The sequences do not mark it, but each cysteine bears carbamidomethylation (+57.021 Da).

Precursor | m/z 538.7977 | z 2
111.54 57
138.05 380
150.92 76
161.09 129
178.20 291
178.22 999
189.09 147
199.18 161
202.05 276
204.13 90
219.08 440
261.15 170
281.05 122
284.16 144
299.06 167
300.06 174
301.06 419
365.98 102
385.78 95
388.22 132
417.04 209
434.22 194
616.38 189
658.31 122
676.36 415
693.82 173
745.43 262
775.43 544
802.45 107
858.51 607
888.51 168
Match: STIVK[GG]QMR, 0.99
Calculated monoisotopic mass: 1075.5808 Da; Mass error: +0.0 ppm; Matched intensity: 25%; Cleavages seen: 4 of 7
Labelled peaks:
111.54 57 n/a
138.05 380 n/a
150.92 76 n/a
161.09 129 a(2)+
178.20 291 n/a
178.22 999 n/a
189.09 147 b(2)+
199.18 161 n/a
202.05 276 n/a
204.13 90 n/a
219.08 440 n/a
261.15 170 n/a
281.05 122 n/a
284.16 144 b(3)-H2O+
299.06 167 n/a
300.06 174 n/a
301.06 419 n/a
365.98 102 n/a
385.78 95 n/a
388.22 132 y(5)++
417.04 209 n/a
434.22 194 y(3)+
616.38 189 n/a
658.31 122 n/a
676.36 415 y(4)+
693.82 173 n/a
745.43 262 n/a
775.43 544 y(5)+
802.45 107 n/a
858.51 607 n/a
888.51 168 y(6)+

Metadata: Biological source: Homo sapiens. Sample conditions: strain: HEK293T; material: cells; genotype: mysterin RING finger mutant (H4014N) overexpression; extract: K-ε-GG ubiquitin remnant peptide enrichment. enzyme=trypsin. Fragmentation was carried out by HCD, with Orbitrap Fusion Lumos as the instrument.